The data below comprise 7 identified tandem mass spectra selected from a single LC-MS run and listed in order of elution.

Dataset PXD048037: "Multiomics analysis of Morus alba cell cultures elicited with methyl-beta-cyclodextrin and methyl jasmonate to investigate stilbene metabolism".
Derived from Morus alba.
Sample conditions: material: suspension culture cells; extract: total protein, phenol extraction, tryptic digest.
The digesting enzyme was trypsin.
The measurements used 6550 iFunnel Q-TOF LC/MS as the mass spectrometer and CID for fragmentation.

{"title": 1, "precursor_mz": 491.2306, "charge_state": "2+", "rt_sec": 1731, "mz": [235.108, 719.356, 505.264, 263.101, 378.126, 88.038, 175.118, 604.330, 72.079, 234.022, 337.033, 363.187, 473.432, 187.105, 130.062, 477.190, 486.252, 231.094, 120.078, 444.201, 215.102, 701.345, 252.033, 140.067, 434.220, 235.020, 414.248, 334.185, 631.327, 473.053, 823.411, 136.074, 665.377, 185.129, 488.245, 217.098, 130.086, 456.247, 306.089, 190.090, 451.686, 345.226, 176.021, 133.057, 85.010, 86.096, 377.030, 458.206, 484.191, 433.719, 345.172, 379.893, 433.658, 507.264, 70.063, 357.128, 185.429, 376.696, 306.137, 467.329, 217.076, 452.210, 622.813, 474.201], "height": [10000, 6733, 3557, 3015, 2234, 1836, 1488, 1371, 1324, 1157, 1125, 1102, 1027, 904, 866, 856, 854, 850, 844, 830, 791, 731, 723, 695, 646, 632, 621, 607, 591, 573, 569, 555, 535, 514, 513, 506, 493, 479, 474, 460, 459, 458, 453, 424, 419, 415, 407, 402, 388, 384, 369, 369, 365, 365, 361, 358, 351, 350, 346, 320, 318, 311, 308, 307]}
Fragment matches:
y3 +SEK	363.19
y4 +A	434.22
y5 +A	505.26
y6 +V	604.33
y7 +D	719.36
y8^2+ +F	433.72
b2 +DF	263.10
b3 +D	378.13
b4 +V	477.19
y1-NH3	130.09
y3-H2O	345.17
y7-H2O	701.35
a1	88.04
a2	235.11
int(DV)	215.10
Imm-V	72.08
Imm-F	120.08
Best hit: DFDVAASEK (0.99)
Calculated monoisotopic mass: 980.4451 Da
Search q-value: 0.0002

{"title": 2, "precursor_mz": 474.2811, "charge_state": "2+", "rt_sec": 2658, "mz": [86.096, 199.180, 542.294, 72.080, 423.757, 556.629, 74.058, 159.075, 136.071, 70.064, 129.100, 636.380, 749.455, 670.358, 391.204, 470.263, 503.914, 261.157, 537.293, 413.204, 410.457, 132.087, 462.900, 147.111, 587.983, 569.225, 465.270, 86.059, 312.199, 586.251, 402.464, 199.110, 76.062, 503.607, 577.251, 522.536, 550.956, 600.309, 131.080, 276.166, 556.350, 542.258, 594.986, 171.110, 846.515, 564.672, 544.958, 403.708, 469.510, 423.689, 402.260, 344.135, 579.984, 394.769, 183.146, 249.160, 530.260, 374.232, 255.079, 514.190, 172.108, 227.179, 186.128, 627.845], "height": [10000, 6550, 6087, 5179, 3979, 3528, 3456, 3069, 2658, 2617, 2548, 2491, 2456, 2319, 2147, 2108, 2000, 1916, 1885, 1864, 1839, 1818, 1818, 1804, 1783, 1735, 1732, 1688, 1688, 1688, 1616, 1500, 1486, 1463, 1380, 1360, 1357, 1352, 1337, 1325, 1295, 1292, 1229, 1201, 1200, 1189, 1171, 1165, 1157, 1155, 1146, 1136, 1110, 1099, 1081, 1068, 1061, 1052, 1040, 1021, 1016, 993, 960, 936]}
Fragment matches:
y1 +K	147.11
y2 +N	261.16
y4 +YL	537.29
y5 +V	636.38
y6 +I	749.46
y7 +P	846.52
y7^2+	423.76
b2 +TP	199.11
a2	171.11
precursor-H2O^2+	465.27
Imm-P	70.06
Imm-V	72.08
Imm-L/I	86.10
Best hit: TPIVYLNK (0.99)
Calculated monoisotopic mass: 946.5488 Da
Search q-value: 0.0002

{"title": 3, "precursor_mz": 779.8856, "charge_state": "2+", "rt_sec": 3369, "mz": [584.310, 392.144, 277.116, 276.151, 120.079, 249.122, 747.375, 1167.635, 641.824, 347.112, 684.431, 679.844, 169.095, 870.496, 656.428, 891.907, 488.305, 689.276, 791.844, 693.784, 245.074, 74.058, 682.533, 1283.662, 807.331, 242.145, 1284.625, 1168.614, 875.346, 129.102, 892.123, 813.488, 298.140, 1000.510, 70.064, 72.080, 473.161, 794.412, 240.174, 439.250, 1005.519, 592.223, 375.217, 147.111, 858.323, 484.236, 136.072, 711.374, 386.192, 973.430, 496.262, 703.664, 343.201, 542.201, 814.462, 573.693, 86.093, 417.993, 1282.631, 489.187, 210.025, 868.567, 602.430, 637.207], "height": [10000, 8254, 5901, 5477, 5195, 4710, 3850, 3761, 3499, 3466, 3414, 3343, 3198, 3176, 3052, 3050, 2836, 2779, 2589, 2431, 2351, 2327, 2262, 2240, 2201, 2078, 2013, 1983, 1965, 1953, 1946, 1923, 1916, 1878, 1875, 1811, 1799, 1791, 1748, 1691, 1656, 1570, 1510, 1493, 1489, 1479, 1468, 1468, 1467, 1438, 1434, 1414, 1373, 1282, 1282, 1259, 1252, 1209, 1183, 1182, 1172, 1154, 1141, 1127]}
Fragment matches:
y1 +K	147.11
y2 +E	276.15
y3 +V	375.22
y4 +L	488.31
y6 +PV	684.43
y7 +E	813.49
y8 +G	870.50
y11 +PAE	1167.64
y11^2+	584.31
y12 +D	1282.63
y12^2+	641.82
b2 +FE	277.12
b3 +D	392.14
b4 +P	489.19
b6 +AE	689.28
b8 +GE	875.35
y1-H2O	129.10
a2	249.12
int(PA)	169.10
int(ED)	245.07
int(PAE)	298.14
int(EPVL)	439.25
Imm-P	70.06
Imm-V	72.08
Imm-F	120.08
Best hit: FEDPAEGEPVLVEK (0.99)
Calculated monoisotopic mass: 1557.7563 Da
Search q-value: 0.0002

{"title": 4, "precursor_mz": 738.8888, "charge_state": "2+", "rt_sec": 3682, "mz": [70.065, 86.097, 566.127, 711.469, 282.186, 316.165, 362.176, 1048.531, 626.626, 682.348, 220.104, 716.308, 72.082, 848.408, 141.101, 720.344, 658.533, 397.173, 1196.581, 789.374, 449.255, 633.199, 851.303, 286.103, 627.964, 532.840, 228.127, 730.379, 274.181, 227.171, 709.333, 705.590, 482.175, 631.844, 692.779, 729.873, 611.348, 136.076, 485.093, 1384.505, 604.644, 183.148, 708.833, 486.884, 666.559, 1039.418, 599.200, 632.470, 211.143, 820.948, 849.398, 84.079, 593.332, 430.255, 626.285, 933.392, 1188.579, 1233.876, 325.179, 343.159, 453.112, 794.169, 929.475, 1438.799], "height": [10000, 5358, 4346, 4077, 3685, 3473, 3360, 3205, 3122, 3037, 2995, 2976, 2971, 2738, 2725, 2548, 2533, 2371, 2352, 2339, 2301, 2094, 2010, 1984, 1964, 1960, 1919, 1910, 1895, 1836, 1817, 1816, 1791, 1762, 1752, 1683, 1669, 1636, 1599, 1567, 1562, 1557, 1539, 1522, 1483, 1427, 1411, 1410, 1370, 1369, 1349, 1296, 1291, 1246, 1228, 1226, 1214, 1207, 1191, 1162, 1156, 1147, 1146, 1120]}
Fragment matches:
y6	720.34
y7 +Q	848.41
y9 +TV	1048.53
y12^2+ +PAF	682.35
b2 +LP	211.14
b3 +A	282.19
y8-H2O	929.48
b6-H2O	611.35
a2	183.15
precursor-H2O^2+	729.87
precursor-NH3^2+	730.38
int(PAF)	316.17
Imm-P	70.07
Imm-V	72.08
Imm-L/I	86.10
Best hit: LPAFTVQESESIR (0.95) / IPAFTVQESESIR (0.05)
I/L variants: identical fragment masses.
Calculated monoisotopic mass: 1475.7620 Da
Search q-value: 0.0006

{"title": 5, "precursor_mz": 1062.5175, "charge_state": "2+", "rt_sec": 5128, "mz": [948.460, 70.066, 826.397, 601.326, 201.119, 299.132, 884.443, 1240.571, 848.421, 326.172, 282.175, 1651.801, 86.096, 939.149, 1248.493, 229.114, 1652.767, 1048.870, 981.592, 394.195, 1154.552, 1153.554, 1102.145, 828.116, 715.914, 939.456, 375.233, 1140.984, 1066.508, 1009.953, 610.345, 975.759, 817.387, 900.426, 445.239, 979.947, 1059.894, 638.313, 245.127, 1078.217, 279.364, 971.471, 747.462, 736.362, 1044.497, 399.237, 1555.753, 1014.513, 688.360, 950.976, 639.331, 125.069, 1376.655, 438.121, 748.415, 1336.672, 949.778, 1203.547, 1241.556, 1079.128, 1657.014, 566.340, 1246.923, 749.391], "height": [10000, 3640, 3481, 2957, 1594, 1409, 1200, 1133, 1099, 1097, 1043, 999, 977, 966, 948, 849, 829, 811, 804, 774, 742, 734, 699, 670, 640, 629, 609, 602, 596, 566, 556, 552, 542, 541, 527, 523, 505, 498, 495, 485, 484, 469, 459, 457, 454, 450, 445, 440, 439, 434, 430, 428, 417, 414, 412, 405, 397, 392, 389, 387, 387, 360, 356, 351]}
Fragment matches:
y3 +LSR	375.23
y5 +PE	601.33
y10	1066.51
y11 +S	1153.55
y12 +S	1240.57
y16	1651.80
y16^2+	826.40
y18^2+ +PF	948.46
b2 +DI	229.11
b3 +P	326.17
b8	884.44
b9 +S	971.47
b14	1376.66
y2-NH3	245.13
y16-H2O^2+	817.39
y18-H2O^2+	939.46
a2	201.12
int(PNS)	299.13
Imm-P	70.07
Imm-L/I	86.10
y11 M+1	1154.55
Best hit: DIPFPNSLSSSGSSFPELSR (0.90)
Calculated monoisotopic mass: 2123.0171 Da
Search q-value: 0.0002

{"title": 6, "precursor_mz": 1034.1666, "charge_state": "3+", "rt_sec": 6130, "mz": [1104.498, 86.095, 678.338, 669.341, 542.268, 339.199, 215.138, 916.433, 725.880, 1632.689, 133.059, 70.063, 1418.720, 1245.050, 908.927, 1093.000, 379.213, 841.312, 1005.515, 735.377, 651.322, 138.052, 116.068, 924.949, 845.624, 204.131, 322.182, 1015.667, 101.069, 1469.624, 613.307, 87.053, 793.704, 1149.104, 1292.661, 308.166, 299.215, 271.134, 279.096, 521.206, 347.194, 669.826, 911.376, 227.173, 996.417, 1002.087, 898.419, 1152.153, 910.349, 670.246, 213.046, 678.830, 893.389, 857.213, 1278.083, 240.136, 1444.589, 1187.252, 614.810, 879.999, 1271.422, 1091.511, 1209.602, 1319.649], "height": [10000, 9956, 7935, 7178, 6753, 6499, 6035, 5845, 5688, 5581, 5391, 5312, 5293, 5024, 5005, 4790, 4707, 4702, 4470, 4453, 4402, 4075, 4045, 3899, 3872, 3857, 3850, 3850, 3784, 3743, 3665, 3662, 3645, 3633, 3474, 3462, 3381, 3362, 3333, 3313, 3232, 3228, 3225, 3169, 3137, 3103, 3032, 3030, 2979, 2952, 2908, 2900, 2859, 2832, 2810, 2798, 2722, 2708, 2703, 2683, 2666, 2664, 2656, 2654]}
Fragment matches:
y2 +FR	322.18
y3 +G	379.21
y4 +Y	542.27
y5 +A	613.31
y10	1104.50
y13 +DSY	1469.62
y14 +Y	1632.69
y19^2+	1093.00
b10	916.43
b3-H2O	240.14
b10-H2O	898.42
int(PLQ)	339.20
Imm-P	70.06
Imm-L/I	86.10
Imm-Q	101.07
Best hit: VSASGQTGDLPLQTLYDSYGGDVYAYGFR (0.90)
Calculated monoisotopic mass: 3099.4462 Da
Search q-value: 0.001

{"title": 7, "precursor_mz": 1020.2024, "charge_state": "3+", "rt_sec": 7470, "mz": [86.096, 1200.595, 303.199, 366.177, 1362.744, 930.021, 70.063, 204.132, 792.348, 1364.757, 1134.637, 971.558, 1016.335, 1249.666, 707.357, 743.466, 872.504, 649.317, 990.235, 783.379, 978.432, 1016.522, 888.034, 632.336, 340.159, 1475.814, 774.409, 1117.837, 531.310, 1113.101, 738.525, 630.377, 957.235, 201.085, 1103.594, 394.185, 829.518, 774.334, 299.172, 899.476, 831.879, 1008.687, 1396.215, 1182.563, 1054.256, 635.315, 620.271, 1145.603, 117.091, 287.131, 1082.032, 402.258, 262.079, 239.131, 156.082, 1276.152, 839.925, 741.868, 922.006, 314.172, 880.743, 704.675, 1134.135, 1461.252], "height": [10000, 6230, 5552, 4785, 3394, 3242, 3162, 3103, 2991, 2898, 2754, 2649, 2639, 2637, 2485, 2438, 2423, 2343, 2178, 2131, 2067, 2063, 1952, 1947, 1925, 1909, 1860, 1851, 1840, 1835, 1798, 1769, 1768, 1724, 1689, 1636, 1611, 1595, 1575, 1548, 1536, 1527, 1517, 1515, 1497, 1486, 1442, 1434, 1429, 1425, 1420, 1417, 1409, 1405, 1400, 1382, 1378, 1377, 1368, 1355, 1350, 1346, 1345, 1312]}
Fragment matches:
y2 +GK	204.13
y3 +V	303.20
y5 +EV	531.31
y6 +V	630.38
y7 +L	743.47
y8 +E	872.50
y11 +FET	1249.67
y12 +I	1362.74
y13 +L	1475.81
y18^2+	930.02
y22^2+	1134.14
b8	792.35
b12	1200.60
b8-H2O	774.33
b12-H2O	1182.56
int(GGAT)	287.13
Imm-P	70.06
Imm-L/I	86.10
y22^2+ M+1	1134.64
Best hit: LGYGEQGSPPTIPGGATLIFETELVEVVGK (0.90)
Calculated monoisotopic mass: 3057.5910 Da
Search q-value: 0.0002